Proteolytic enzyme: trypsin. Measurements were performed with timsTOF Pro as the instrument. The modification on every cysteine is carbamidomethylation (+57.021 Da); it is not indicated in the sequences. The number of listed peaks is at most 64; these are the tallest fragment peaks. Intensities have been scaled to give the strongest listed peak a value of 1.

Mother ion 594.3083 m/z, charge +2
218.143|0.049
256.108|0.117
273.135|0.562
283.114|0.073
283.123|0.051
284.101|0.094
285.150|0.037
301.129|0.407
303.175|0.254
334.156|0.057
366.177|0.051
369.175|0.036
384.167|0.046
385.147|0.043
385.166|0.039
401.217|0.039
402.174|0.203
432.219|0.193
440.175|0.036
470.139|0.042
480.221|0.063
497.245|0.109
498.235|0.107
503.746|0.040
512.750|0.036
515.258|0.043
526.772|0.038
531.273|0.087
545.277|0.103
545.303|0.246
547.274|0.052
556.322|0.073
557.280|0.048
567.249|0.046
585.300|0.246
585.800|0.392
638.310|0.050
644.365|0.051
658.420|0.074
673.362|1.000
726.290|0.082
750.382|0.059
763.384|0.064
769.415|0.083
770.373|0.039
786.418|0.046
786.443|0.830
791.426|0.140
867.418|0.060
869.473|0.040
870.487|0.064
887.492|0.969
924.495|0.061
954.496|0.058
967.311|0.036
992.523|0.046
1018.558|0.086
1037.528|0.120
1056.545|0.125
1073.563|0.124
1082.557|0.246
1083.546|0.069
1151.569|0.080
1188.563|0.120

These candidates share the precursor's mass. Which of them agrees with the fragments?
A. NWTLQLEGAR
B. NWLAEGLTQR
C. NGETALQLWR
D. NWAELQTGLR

A = NWTLQLEGAR. Matching b and y ions: 10 for A, 4 for B, 1 for C and 3 for D.

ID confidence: 0.99
Assigned peaks: [(273.135, "a2"), (284.101, "b2-NH3"), (301.129, "b2"), (303.175, "y3"), (384.167, "b3-H2O"), (385.147, "b3-NH3"), (401.217, "int(WTL)"), (402.174, "b3"), (432.219, "y4"), (497.245, "b4-H2O"), (498.235, "b4-NH3"), (515.258, "b4"), (545.303, "y5"), (585.300, "p-H2O^2"), (585.800, "p-NH3^2"), (673.362, "y6"), (769.415, "y7-NH3"), (786.443, "y7"), (869.473, "y8-H2O"), (887.492, "y8"), (1056.545, "y9-NH3"), (1073.563, "y9")]